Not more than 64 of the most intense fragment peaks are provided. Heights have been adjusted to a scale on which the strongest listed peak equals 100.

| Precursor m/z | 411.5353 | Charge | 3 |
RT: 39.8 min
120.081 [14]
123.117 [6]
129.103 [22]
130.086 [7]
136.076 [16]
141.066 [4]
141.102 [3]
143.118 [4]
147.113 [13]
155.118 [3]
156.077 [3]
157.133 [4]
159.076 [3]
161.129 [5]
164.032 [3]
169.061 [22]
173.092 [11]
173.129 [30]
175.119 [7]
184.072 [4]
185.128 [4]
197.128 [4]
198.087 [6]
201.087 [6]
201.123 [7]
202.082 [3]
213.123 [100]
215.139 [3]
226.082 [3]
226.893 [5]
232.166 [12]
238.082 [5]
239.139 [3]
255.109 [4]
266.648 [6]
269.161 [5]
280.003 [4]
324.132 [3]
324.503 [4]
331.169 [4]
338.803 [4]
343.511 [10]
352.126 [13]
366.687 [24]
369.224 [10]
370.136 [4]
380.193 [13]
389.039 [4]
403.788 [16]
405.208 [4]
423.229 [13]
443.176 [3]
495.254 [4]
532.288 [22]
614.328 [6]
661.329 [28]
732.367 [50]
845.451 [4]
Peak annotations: nothing assigned
Best hit: not identified

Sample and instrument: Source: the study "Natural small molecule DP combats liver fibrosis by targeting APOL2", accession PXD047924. This sample is of Homo sapiens origin. Conditions of this sample: strain: LX-2; material: hepatic stellate cell lysate (in vitro labeling); comparison: 10 µM DP-PT probe versus no-probe control. Enzyme: trypsin. These are HCD spectra acquired on Q Exactive.